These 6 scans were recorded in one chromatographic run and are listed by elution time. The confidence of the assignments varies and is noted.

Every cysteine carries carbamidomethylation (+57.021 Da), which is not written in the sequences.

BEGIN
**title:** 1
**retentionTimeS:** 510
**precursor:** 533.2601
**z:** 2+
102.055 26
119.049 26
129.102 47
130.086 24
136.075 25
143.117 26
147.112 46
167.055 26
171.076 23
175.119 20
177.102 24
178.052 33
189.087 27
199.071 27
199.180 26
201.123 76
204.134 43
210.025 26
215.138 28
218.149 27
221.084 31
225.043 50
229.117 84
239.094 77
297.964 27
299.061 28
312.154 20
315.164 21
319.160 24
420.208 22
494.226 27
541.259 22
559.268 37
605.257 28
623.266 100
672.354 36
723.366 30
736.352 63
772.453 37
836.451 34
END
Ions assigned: 623.266 (y5), 201.123 (y2-NH3), 736.352 (y6), 129.102 (y1-H2O), 147.112 (y1), 559.268 (y5-CH4SO), 672.354 (y6-CH4SO), 605.257 (y5-H2O), 218.149 (y2), 199.071 (b2-H2O), 189.087 (a2), 494.226 (y4), 102.055 (a1), 130.086 (y1-NH3), 312.154 (b3-H2O)
Peptide matches: {"ESLIEM[Oxidation]EAK": "very strong"}

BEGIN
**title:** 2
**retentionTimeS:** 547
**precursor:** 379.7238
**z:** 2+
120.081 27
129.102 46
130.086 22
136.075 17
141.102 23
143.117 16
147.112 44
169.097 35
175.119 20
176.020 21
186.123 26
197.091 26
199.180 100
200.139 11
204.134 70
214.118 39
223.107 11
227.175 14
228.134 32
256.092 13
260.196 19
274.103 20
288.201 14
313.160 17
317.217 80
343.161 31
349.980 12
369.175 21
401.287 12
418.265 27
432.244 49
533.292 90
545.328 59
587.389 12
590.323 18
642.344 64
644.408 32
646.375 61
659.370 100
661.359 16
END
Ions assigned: 659.370 (y6), 317.217 (y3), 204.134 (y2), 642.344 (y6-NH3), 545.328 (y5), 432.244 (y4), 129.102 (y1-H2O), 147.112 (y1), 214.118 (b2), 228.134 (internal NL), 343.161 (internal NLD), 197.091 (b2-NH3), 186.123 (a2), 130.086 (y1-NH3), 200.139 (internal NL-CO)
Peptide matches: {"VNLDLGK": "very strong"}

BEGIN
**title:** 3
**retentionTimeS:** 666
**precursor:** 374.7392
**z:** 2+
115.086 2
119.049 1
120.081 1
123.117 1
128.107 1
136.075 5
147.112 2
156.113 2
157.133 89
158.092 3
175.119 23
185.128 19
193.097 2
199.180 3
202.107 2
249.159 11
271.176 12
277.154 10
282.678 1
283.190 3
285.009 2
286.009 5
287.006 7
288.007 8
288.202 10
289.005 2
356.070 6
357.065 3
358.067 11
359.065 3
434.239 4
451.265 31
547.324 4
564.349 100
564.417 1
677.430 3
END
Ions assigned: no ion series assigned
Peptide matches: unknown

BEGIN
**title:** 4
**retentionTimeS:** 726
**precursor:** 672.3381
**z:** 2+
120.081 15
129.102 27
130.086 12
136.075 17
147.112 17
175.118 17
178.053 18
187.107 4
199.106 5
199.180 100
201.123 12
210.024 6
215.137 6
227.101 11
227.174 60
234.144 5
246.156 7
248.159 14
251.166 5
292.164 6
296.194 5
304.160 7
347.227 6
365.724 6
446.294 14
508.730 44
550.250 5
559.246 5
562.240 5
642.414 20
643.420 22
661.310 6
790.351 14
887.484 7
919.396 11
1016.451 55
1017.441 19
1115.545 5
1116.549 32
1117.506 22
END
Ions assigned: 199.180 (a2), 227.174 (b2), 1016.451 (y8), 508.730 (y8²⁺), 1117.506 (y9), 175.118 (y1), 790.351 (y6), 919.396 (y7), 227.101 (internal PE), 304.160 (y2), 215.137 (internal LT), 661.310 (y5), 562.240 (y4), 559.246 (y9²⁺), 550.250 (y9-H2O²⁺), 199.106 (internal TP)
Peptide matches: {"ILTPEEVEEER": "very strong"}

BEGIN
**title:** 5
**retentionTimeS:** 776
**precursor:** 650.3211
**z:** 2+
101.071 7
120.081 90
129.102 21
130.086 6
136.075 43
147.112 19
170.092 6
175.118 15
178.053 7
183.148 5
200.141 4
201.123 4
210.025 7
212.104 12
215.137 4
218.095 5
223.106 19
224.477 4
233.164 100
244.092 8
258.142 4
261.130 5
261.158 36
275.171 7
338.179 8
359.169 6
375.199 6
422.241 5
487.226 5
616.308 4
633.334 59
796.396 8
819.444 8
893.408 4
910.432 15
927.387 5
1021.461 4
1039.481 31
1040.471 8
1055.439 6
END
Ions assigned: 233.164 (a2), 120.081 (imm(F)), 633.334 (y5), 136.075 (imm(Y)), 261.158 (b2), 1039.481 (y8), 129.102 (y1-H2O), 147.112 (y1), 910.432 (y7), 212.104 (internal PN), 796.396 (y6), 244.092 (internal EN), 275.171 (y2), 101.071 (imm(Q)), 359.169 (internal PNF), 130.086 (y1-NH3), 487.226 (internal PNFQ), 422.241 (y3), 616.308 (y5-NH3), 258.142 (y2-NH3), 1021.461 (y8-H2O), 893.408 (y7-NH3)
Peptide matches: {"FIENYPNFQK": "very strong"}

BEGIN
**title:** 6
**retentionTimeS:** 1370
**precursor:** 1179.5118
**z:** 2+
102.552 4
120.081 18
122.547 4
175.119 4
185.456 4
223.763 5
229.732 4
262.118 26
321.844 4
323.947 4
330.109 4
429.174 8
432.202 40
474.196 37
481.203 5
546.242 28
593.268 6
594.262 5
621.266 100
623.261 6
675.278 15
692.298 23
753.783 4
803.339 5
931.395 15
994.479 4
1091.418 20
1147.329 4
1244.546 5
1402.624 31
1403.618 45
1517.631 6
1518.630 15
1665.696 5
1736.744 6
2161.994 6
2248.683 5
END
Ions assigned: no ion series assigned
Peptide matches: no confident match

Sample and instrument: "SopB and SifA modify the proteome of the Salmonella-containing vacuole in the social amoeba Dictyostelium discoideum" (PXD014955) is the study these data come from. The study's record names Dictyostelium discoideum and Salmonella enterica subsp. enterica serovar Typhimurium str. 14028S. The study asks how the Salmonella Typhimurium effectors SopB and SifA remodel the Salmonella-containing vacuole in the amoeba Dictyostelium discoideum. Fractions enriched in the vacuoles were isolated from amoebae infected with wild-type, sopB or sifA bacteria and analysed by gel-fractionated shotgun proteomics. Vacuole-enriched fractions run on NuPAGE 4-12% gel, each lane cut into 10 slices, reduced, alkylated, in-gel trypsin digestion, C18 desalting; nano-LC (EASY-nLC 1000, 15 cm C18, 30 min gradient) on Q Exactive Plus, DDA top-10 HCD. Sample details: fraction: gel slice 1. For digestion, trypsin was used. Spectra were acquired by HCD fragmentation.